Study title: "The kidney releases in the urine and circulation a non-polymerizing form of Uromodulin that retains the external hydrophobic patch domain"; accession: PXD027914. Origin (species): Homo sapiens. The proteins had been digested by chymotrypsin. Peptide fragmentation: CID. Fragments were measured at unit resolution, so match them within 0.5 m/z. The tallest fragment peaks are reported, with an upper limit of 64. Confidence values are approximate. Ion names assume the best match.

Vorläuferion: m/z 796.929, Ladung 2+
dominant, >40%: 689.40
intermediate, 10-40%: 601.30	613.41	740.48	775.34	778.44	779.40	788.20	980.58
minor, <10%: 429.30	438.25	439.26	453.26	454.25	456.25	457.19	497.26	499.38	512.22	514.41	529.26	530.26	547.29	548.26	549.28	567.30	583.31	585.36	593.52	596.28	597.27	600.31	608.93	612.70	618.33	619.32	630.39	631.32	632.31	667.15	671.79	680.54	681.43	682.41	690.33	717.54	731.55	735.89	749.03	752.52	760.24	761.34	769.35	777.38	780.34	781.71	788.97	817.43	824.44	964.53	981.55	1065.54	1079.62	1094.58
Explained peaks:
m/z 499.38: b5
m/z 514.41: y4
m/z 596.28: b6-NH3
m/z 613.41: b6
m/z 769.35: y7
m/z 788.20: p-H2O++
m/z 824.44: b8
m/z 980.58: y9
m/z 981.55: y9 isotope
m/z 1079.62: b11
m/z 1094.58: y10
Sequence: VGSVRNPNPSAPREL (prob. 99%)
Chemical formula: C67H113N23O22; Calculated monoisotopic mass: 1591.8431 Da; Cleavages seen: 4 of 14; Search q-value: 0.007; Protein: Alpha-2-antiplasmin (SERPINF2, P08697); Position in protein: 430-444; Species: Homo sapiens; Precursor neutral mass: 1591.843 Da; Stretches of unproven order: V1-R5, P7-N8, P9-A11, P12-L15